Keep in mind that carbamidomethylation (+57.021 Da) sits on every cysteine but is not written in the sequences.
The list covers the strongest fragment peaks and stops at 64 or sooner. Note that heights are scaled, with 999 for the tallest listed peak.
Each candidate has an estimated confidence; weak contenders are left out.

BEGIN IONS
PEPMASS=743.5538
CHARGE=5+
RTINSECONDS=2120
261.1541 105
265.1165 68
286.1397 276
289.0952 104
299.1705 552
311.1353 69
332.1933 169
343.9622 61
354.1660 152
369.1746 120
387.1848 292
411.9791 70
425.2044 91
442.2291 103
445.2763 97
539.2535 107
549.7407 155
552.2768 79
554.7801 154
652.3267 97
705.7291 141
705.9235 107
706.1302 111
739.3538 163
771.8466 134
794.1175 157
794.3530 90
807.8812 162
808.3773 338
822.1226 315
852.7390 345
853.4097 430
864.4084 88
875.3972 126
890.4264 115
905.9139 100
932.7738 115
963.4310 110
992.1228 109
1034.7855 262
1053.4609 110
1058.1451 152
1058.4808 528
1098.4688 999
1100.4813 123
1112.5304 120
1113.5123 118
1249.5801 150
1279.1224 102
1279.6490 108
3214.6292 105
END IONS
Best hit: VAQLEAQCQEPCKDTVQIHDITGKDCQDIANK isolated at M+1 [85%]
PTMs: only the fixed ones; Observed mass: 3712.733 Da (M+1 peak)
Peak labels:
y2	261.1541
y3	332.1933
y4	445.2763
y8	963.4310
y11	1249.5801
y13^2	739.3538
y14^2	807.8812
y15^2	864.4084
y17^3	652.3267
y22^3	852.7390
y27^3	1058.1451
b3	299.1705
b13^2	771.8466
internal-DITG	387.1848
internal-AQLE	442.2291
y14^2 iso1	808.3773
y27^3 iso1	1058.4808

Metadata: The sample was sourced from Homo sapiens. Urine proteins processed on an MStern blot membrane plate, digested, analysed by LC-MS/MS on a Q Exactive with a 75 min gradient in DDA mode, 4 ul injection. Sample details: material: urine; method: MStern blot, Q Exactive, 75 min gradient, DDA. Protease for the digest: trypsin. Fragmentation = HCD.